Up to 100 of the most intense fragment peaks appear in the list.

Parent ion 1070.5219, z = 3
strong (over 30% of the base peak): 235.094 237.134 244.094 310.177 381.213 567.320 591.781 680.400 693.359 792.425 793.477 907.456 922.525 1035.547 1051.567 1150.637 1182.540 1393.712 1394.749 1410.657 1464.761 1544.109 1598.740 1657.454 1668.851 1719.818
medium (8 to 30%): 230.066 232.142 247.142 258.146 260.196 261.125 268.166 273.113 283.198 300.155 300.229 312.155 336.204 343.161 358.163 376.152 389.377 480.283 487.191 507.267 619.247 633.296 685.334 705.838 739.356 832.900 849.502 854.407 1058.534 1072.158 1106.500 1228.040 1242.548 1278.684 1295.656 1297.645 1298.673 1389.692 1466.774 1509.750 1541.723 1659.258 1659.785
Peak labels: 237.134 = b2 | 244.094 = internal DQ | 258.146 = internal SVA | 261.125 = internal M[+15.9949]L | 310.177 = y2 | 336.204 = b3 | 343.161 = internal VDQ | 358.163 = internal LDE | 376.152 = internal M[+15.9949]LD | 381.213 = y3 | 480.283 = y4 | 567.320 = y5 | 591.781 = b10++ | 680.400 = y6 | 693.359 = b6 | 705.838 = b12++ | 792.425 = b7 | 793.477 = y7 | 907.456 = b8 | 922.525 = y8 | 1051.567 = y9 | 1150.637 = y10 | 1182.540 = b10 | 1278.684 = y11 | 1393.712 = y12 | 1410.657 = b12 | 1464.761 = y13 | 1598.740 = b14 | 1668.851 = y15
Rank 1: HVVLDEVDQM[+15.9949]LDMGFADQVEEILSVAYK, high
PTMs: oxidation on M10
Monoisotopic mass: 3208.5308 Da
Matched intensity: 62%
Cleavages seen: 21 of 27
Protein: Nucleolar RNA helicase 2 (DDX21, Q9NR30)
Residues: 335-362
Taxon: Homo sapiens
Precursor neutral mass: 3208.544 Da
Residues whose order the peaks leave open: H1-V2, L4-E6, Q9-M10, L11-D12, Y27-K28

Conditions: Biological source: Homo sapiens. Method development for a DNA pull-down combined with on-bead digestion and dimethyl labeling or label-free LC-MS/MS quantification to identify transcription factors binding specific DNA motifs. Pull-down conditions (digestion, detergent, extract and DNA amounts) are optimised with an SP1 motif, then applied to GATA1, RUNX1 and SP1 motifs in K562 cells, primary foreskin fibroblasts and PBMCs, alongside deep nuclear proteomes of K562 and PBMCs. Recorded for this sample: treatment: SP1 motif DNA; method: label-free; digestion: trypsin and LysC. The protein sample was treated with trypsin for digestion. Fragmentation used: HCD.